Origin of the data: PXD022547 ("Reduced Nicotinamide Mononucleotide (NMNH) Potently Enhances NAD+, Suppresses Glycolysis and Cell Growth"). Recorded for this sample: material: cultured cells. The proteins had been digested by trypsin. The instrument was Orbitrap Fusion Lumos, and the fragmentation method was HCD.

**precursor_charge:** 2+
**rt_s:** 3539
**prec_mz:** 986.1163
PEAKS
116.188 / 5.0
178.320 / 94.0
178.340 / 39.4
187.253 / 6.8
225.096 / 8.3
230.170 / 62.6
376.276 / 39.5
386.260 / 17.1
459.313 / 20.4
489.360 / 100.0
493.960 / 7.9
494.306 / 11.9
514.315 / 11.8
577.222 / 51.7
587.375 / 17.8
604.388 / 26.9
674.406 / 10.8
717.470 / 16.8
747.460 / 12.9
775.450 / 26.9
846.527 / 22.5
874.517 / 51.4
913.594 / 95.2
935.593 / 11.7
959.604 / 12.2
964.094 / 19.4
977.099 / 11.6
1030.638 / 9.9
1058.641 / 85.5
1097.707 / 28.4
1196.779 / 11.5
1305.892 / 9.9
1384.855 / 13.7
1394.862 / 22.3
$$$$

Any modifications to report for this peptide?
Yes. Mods: a TMT 6/10/11-plex tag on K2 and a TMT 6/10/11-plex tag on K14.

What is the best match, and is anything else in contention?
TK(tmt)QSTVLAPVIDLK(tmt), 99%

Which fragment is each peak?
489.360 → y2+
913.594 → y6+
1058.641 → b8+
230.170 → whole tag
874.517 → b6+
376.276 → y1+
1097.707 → y8+
604.388 → y3+
775.450 → b5+
846.527 → a6+
459.313 → b2+
587.375 → b3+
717.470 → y4+
1384.855 → y11+
747.460 → a5+
494.306 → b7++
935.593 → y13++
1196.779 → y9+
674.406 → b4+

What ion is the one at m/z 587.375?
The peak at m/z 587.375 is b3+: the first 3 residues (TKQ), charge 1+.

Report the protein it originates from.
Splicing factor 45 (RBM17, Q96I25), residues 45 to 58.

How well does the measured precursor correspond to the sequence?
With a calculated m/z of 986.1164, the error comes to -0.1 ppm.

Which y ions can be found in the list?
y1, y2, y3, y4, y6, y8, y9, y11 and y13.